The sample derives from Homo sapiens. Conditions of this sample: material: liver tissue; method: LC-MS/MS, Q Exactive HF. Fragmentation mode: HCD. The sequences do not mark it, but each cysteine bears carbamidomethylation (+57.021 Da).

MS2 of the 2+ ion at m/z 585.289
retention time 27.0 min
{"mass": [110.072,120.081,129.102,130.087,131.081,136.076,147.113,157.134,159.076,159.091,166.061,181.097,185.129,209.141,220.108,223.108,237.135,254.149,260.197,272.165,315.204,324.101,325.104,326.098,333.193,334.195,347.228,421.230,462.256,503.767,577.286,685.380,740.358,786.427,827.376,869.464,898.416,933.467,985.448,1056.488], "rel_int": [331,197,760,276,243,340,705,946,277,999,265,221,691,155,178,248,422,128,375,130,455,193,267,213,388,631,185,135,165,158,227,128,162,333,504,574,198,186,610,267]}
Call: LASASYDDTVK (confidence 99%)
Bond coverage: 8 of 10 | Protein's organism: Homo sapiens | Neutral mass: 1168.563 Da
Annotated peaks:
- 129.102: y1-H2O
- 130.087: y1-NH3
- 136.076: Y immonium
- 147.113: y1
- 157.134: a2
- 185.129: b2
- 254.149: b3-H2O
- 272.165: b3
- 347.228: y3
- 462.256: y4
- 577.286: y5
- 827.376: y7
- 898.416: y8
- 985.448: y9
- 1056.488: y10